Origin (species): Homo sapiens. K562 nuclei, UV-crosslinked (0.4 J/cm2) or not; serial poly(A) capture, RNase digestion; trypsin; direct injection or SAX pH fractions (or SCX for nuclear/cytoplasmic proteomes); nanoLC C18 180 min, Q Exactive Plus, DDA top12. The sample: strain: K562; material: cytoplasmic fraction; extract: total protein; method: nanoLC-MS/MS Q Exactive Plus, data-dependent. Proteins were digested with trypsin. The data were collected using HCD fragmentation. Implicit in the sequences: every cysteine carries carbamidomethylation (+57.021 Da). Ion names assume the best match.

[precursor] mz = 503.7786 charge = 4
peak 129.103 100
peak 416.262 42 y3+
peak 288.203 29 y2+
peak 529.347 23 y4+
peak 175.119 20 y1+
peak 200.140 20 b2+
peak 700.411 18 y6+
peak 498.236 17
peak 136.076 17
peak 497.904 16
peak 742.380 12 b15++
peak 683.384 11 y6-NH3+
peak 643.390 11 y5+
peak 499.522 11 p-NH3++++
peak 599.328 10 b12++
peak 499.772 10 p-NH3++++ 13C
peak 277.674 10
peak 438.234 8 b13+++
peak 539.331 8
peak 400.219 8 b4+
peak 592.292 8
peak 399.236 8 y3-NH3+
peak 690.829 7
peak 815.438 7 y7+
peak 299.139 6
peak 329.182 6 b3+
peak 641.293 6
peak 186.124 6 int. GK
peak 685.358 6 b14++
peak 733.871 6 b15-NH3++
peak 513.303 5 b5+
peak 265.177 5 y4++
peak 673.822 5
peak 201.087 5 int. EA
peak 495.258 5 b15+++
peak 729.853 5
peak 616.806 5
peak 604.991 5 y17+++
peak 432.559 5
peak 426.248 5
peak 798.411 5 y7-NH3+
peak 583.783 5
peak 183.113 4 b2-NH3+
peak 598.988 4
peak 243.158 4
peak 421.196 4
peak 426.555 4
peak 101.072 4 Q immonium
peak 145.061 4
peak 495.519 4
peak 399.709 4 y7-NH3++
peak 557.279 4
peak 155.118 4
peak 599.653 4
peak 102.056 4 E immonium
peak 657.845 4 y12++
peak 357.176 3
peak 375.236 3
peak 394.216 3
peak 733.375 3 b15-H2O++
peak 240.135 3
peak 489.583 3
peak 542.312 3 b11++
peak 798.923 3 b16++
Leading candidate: AKEALGKAKDANN(+0.98)GNLQLR
Probability: 98%
Mods: deamidation on N13 | Elemental formula: C84H146N28O29 | Share of listed intensity explained: 55% | Bonds covered: 13 of 18 | From protein: Lupus La protein (SSB, P05455) | Position in protein: 279-297 | Organism: Homo sapiens